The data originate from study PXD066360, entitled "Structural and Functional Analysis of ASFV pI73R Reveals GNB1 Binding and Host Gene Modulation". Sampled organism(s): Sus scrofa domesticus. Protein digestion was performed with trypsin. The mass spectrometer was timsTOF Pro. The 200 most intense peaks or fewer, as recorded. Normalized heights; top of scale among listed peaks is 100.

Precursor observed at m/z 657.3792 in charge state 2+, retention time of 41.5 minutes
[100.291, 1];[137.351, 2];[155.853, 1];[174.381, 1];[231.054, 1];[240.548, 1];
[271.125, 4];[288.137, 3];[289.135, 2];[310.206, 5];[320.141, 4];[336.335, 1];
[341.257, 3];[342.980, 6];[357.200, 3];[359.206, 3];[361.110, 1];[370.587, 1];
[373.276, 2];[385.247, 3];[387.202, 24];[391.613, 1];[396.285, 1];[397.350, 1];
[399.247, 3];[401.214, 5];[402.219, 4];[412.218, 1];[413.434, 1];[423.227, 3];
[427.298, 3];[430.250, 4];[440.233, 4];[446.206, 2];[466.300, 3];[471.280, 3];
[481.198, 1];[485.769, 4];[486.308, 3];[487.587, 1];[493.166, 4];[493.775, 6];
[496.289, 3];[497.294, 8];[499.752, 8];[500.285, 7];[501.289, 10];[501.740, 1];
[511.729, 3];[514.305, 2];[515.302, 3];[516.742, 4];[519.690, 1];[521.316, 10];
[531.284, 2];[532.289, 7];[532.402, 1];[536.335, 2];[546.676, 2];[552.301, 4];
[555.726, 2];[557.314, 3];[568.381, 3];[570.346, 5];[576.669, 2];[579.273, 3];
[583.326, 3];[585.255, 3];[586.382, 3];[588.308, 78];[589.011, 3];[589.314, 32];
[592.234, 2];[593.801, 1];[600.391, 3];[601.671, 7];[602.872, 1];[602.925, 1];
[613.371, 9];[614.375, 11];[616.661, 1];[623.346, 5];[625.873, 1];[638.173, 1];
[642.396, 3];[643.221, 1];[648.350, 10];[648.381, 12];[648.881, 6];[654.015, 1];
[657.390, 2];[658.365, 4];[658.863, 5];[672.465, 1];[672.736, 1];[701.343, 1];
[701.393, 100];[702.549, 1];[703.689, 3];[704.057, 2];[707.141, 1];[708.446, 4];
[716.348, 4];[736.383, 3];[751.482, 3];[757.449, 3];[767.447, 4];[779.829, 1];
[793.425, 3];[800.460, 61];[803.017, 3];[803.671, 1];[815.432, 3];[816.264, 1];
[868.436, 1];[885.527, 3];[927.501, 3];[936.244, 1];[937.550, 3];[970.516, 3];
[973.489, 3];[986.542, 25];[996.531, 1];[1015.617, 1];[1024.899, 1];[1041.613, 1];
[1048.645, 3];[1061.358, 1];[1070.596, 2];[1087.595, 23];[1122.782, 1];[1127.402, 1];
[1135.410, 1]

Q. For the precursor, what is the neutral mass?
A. That works out to 1312.744 Da: (m/z − 1.00728) × 2.

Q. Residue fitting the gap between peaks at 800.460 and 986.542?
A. Gap of 186.082 observed, consistent with residue mass 186.079 for tryptophan (W).

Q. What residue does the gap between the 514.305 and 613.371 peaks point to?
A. The gap comes to 99.066. The residue that fits is valine (V), residue mass 99.068.

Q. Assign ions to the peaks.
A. 359.206 [y3 +SPR], 531.284 [y5 +TA], 588.308 [y6 +G], 701.393 [y7 +I], 800.460 [y8 +V], 986.542 [y9 +W], 493.775 [y9++], 1087.595 [y10 +T], 514.305 [b4], 613.371 [b5 +V], 496.289 [b4-H2O], 708.446 [b6-H2O], 937.550 [b9-H2O], 486.308 [a4], 648.381 [parent-H2O++], 387.202 [int TWV], 500.285 [int LTWV], 589.314 [y6 isotope], 648.881 [parent-H2O++ isotope]

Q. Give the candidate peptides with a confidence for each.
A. LLTWVIGTASPR
Posterior probability: 99%